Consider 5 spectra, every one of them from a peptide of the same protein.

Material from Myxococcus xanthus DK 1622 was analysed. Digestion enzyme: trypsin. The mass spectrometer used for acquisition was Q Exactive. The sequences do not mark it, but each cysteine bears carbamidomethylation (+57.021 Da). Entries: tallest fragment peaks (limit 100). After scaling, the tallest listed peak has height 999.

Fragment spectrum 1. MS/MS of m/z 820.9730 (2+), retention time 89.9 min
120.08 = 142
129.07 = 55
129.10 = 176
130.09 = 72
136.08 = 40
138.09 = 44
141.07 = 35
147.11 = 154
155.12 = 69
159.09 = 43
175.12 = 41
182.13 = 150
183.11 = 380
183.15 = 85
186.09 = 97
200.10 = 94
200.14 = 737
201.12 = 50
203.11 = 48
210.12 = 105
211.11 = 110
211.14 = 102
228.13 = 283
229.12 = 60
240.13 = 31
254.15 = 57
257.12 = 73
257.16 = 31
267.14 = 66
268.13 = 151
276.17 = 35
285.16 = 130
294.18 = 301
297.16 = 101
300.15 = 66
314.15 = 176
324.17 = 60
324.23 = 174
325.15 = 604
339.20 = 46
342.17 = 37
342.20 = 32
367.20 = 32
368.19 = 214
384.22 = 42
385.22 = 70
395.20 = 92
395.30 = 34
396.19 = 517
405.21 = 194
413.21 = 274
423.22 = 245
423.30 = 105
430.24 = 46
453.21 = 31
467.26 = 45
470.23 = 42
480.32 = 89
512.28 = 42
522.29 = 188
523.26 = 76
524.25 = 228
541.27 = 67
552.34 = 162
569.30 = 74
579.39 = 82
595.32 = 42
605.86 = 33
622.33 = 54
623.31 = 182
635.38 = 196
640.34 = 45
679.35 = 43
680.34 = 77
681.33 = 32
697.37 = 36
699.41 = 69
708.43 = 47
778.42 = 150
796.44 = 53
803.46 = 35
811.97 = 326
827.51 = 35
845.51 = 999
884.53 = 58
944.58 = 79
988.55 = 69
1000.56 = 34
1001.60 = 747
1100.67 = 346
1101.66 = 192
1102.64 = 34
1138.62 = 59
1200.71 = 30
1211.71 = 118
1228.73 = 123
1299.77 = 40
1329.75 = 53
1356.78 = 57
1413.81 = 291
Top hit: QVGGAQVGVPILVEFK
Confidence: 0.99
Ions assigned: y7 = 845.51, y9 = 1001.60, a2 = 200.14, b4-NH3 = 325.15, b5-NH3 = 396.19, y10 = 1100.67, prec-H2O++ = 811.97, y2 = 294.18, y14 = 1413.81, b2 = 228.13, b5 = 413.21, y3 = 423.22, b6-NH3 = 524.25, y5 = 635.38, y3-H2O = 405.21, y4 = 522.29, b7-NH3 = 623.31, internal-GGAQ = 314.15, y1-H2O = 129.10, internal-PIL = 324.23, internal-PILVE = 552.34, y1 = 147.11, b3-NH3 = 268.13, b9-H2O = 778.42, F immonium = 120.08, b3 = 285.16, y11 = 1228.73, y11-NH3 = 1211.71, b2-NH3 = 211.11, b2-H2O = 210.12, internal-VPIL = 423.30, internal-PI = 211.14, internal-GGA = 186.09, internal-AQ = 200.10, b5-H2O = 395.20, internal-PI-CO = 183.15, y8 = 944.58, b8-NH3 = 680.34, b6-H2O = 523.26, internal-GAQ = 257.12, y1-NH3 = 130.09, a5 = 385.22, internal-PILVEF = 699.41, b11-H2O = 988.55, b3-H2O = 267.14, internal-VE = 229.12, b4-H2O = 324.17, internal-GVP = 254.15, y13 = 1356.78, internal-GA = 129.07, b7-H2O = 622.33, b9 = 796.44, b14-H2O = 1329.75, internal-VE-CO = 201.12, b7 = 640.34, b8-H2O = 679.35, internal-QVGV = 384.22, y12 = 1299.77, b4 = 342.17, b8 = 697.37, y7-H2O = 827.51, y2-H2O = 276.17, y11-H2O++ = 605.86, internal-LVE = 342.20, a3 = 257.16, b13-H2O = 1200.71

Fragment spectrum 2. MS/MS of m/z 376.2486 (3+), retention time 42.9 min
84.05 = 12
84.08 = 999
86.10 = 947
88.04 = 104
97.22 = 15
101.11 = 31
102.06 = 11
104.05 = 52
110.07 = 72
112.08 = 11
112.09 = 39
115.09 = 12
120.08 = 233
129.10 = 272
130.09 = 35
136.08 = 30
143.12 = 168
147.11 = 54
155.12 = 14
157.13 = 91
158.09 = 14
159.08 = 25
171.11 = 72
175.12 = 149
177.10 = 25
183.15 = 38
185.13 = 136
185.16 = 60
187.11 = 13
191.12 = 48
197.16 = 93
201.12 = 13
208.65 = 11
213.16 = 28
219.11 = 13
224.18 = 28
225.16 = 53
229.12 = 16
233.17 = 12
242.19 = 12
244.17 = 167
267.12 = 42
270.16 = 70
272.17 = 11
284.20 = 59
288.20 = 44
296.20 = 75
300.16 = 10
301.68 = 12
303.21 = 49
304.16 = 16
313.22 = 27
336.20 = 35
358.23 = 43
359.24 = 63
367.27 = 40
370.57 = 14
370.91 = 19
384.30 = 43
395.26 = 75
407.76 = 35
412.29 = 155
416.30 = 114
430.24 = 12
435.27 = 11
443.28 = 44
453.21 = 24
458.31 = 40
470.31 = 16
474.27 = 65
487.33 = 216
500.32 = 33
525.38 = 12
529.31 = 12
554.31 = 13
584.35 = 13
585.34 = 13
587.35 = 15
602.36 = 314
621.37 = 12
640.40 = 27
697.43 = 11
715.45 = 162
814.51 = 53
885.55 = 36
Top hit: KLAVLDALRK
Confidence: 0.99
Ions assigned: K-NH3 immonium = 84.08, L/I immonium = 86.10, y5 = 602.36, y1-H2O = 129.10, y4 = 487.33, internal-AV-CO = 143.12, y4++ = 244.17, y6 = 715.45, b4 = 412.29, internal-LA = 185.13, y3 = 416.30, D immonium = 88.04, internal-LA-CO = 157.13, b4-NH3 = 395.26, b3-NH3 = 296.20, internal-AV = 171.11, internal-VL-CO = 185.16, internal-LAV = 284.20, y1 = 147.11, y7 = 814.51, b2-NH3 = 225.16, y2 = 303.21, y8++ = 443.28, a4 = 384.30, y6++ = 358.23, R-NH3 immonium = 112.09, y8 = 885.55, y1-NH3 = 130.09, y7++ = 407.76, a1 = 101.11, internal-VL = 213.16, b2-H2O = 224.18, b3 = 313.22, b6 = 640.40, prec-NH3+++ isotope = 370.91, y4-NH3 = 470.31, internal-LD = 229.12, prec-NH3+++ = 370.57, internal-LD-CO = 201.12, y5-H2O = 584.35, y5-NH3 = 585.34, b5 = 525.38, y5++ = 301.68, b2 = 242.19, y3++ = 208.65, y6-H2O = 697.43, internal-LDA = 300.16

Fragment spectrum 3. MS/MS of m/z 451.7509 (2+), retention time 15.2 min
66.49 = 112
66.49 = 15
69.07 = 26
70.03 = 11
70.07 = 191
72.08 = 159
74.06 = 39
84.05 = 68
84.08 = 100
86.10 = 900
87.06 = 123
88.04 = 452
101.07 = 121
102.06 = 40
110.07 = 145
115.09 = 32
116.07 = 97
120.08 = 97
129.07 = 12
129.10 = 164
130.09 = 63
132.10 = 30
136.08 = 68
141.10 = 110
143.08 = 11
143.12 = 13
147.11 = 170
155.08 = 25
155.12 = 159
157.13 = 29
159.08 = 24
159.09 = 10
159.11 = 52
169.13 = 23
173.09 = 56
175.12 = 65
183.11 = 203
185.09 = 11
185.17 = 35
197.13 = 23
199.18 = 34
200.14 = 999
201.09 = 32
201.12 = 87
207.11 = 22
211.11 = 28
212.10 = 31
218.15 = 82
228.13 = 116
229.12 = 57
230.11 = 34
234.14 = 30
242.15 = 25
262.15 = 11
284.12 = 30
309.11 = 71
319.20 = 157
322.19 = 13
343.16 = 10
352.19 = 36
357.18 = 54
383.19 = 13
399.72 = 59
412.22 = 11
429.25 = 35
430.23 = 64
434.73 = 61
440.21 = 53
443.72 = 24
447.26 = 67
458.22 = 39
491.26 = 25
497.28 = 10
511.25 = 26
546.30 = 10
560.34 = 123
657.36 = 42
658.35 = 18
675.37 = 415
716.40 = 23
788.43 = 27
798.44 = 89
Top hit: NIDLQTAK
Confidence: 0.99
Ions assigned: a2 = 200.14, L/I immonium = 86.10, D immonium = 88.04, y6 = 675.37, y1 = 147.11, y1-H2O = 129.10, y3 = 319.20, y5 = 560.34, a1 = 87.06, Q immonium = 101.07, b2 = 228.13, K-NH3 immonium = 84.08, y2-NH3 = 201.12, y2 = 218.15, Q-NH3 immonium = 84.05, y4 = 447.26, y4-NH3 = 430.23, y1-NH3 = 130.09, internal-ID = 229.12, internal-TA = 173.09, internal-DLQ = 357.18, y6-H2O = 657.36, internal-DLQT = 458.22, T immonium = 74.06, y4-H2O = 429.25, internal-QT = 230.11, internal-QT-H2O = 212.10, b2-NH3 = 211.11, internal-TA-H2O = 155.08, internal-LQ = 242.15, b3 = 343.16

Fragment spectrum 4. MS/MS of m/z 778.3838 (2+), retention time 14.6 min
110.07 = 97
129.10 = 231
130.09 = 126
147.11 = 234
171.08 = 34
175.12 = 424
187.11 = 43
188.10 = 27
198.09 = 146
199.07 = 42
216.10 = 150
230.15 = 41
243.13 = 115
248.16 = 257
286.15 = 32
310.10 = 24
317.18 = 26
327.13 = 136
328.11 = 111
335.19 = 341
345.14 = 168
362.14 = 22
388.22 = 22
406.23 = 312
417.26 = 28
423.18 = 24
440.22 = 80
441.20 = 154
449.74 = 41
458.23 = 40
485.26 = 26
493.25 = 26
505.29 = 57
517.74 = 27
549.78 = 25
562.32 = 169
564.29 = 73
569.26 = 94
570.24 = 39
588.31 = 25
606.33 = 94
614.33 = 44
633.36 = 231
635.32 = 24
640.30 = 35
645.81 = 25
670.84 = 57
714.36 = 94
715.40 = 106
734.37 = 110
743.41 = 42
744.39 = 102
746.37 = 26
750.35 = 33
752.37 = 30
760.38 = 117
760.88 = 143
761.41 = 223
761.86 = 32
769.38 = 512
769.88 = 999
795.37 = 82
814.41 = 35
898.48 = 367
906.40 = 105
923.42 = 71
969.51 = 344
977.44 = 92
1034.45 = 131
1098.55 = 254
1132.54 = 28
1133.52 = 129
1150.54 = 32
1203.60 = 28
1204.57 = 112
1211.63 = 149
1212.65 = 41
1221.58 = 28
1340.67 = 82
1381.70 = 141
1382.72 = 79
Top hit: QSELEAHQAGVASTK
Confidence: 0.90
Ions assigned: prec-NH3++ = 769.88, prec-H2O++ = 769.38, y9 = 898.48, y10 = 969.51, y3 = 335.19, y4 = 406.23, y2 = 248.16, y11 = 1098.55, y1 = 147.11, y1-H2O = 129.10, y7 = 633.36, y8 = 761.41, y6 = 562.32, b3 = 345.14, b4-NH3 = 441.20, b2 = 216.10, y12 = 1211.63, b2-H2O = 198.09, b3-H2O = 327.13, b10-NH3 = 1034.45, b11-NH3 = 1133.52, y1-NH3 = 130.09, internal-EL = 243.13, b12-NH3 = 1204.57, b3-NH3 = 328.11, b8-NH3 = 906.40, y8-NH3 = 744.39, H immonium = 110.07, b5-H2O = 569.26, y12++ = 606.33, y14++ = 714.36, b9-NH3 = 977.44, y13 = 1340.67, b7 = 795.37, b4-H2O = 440.22, b8 = 923.42, y5 = 505.29, y13++ = 670.84, y8-H2O = 743.41, b2-NH3 = 199.07, y2-H2O = 230.15, y9++ = 449.74, b4 = 458.23, b5-NH3 = 570.24, b6-H2O = 640.30, b11 = 1150.54, b12 = 1221.58, b11-H2O = 1132.54, b10-NH3++ = 517.74, a2 = 188.10, y10++ = 485.26, y7++ = 317.18, y11++ = 549.78, b13-H2O++ = 645.81, y4-H2O = 388.22

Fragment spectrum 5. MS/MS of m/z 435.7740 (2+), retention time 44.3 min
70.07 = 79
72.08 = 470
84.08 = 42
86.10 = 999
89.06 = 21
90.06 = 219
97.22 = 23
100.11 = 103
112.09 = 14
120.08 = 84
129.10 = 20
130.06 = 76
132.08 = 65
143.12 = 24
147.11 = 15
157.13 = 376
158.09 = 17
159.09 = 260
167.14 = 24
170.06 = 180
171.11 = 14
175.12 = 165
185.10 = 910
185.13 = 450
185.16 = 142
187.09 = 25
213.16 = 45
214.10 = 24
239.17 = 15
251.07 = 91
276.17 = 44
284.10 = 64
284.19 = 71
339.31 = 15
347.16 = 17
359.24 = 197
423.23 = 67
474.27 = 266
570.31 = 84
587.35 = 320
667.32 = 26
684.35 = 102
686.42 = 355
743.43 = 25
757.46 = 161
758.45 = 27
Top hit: LAVLDALR
Confidence: 0.99
Ions assigned: L/I immonium = 86.10, V immonium = 72.08, b2 = 185.13, a2 = 157.13, y6 = 686.42, y5 = 587.35, y4 = 474.27, y3 = 359.24, y1 = 175.12, y7 = 757.46, internal-VL-CO = 185.16, b3 = 284.19, internal-VL = 213.16, internal-AV-CO = 143.12, y1-NH3 = 158.09, R-NH3 immonium = 112.09, internal-AV = 171.11

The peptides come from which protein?
PilN (pilN, Q306N5).

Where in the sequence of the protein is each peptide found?
QSELEAHQAGVASTK (45-59), KLAVLDALRK (85-94), LAVLDALR (86-93), NIDLQTAK (193-200), QVGGAQVGVPILVEFK (201-216).

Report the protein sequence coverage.
49/225 residues (22%).